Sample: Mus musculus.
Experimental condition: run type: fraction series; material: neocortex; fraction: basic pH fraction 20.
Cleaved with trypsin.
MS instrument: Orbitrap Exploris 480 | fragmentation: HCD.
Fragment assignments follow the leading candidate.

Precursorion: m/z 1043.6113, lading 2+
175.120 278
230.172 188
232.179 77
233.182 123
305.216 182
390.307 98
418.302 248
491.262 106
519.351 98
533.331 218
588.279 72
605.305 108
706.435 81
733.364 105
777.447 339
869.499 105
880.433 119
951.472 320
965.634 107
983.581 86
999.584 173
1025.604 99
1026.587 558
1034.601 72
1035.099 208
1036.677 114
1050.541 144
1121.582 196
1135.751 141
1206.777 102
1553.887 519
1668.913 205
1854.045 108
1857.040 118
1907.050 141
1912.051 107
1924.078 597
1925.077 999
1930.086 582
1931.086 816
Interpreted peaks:
175.120 y1 +R
491.262 y4 +SQT
605.305 y5 +N
733.364 y6 +Q
880.433 y7 +F
951.472 y8 +A
1050.541 y9 +V
1121.582 y10 +A
1553.887 y11 +K(+304.21)
777.447 y11^2
1668.913 y12 +D
418.302 b1 +(+304.21)-I
533.331 b2 +D
965.634 b3 +K(+304.21)
1036.677 b4 +A
1135.751 b5 +V
1206.777 b6 +A
588.279 y5-NH3
390.307 a1
1034.601 precursor-H2O^2
1035.099 precursor-NH3^2
305.216 intact tag
Proposed sequence: (+304.21)-IDK(+304.21)AVAFQNSQTR
Conf.: 99%
PTMs: a TMTpro tag on the N-terminus and a TMTpro tag on K3
Molecular formula: C79[13C]14H154N22[15N]4O27
Residues the ladder does not order: S10-T12